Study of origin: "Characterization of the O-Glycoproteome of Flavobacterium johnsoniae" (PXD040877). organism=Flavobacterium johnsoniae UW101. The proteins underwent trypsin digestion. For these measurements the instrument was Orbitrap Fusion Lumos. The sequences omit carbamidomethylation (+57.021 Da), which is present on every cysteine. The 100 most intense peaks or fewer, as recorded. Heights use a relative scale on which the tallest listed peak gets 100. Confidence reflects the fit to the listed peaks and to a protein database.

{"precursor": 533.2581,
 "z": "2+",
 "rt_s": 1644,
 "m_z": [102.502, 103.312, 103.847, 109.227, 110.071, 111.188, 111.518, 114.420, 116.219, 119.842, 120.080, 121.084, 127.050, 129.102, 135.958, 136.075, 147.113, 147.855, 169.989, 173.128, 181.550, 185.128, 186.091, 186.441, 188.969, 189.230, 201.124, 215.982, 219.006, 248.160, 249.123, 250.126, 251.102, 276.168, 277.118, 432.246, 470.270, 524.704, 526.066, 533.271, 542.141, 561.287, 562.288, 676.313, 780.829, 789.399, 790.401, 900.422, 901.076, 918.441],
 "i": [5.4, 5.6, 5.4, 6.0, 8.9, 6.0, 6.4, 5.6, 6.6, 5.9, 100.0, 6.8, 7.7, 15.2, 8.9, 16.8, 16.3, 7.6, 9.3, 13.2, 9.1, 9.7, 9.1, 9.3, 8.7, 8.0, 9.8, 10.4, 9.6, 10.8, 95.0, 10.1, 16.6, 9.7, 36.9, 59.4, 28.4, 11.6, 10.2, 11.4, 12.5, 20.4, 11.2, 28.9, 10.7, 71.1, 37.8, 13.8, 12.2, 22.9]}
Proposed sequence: FELDEPSTK
Confidence: 0.99
Other candidates: none close
Mods: none | Formula: C47H72N10O18 | Protein match: YD repeat protein (Fjoh_0606, A5FMC0) | Order taken from the database: P6-S7
Fragment assignments: [(147.113, "y(1)"), (248.160, "y(2)"), (432.246, "y(4)"), (561.287, "y(5)"), (676.313, "y(6)"), (789.399, "y(7)"), (918.441, "y(8)"), (277.118, "b(2)"), (129.102, "y(1)-H2O"), (900.422, "y(8)-H2O"), (249.123, "a(2)"), (120.080, "immonium F"), (121.084, "immonium F+i"), (250.126, "a(2)+i"), (562.288, "y(5)+i"), (790.401, "y(7)+i")]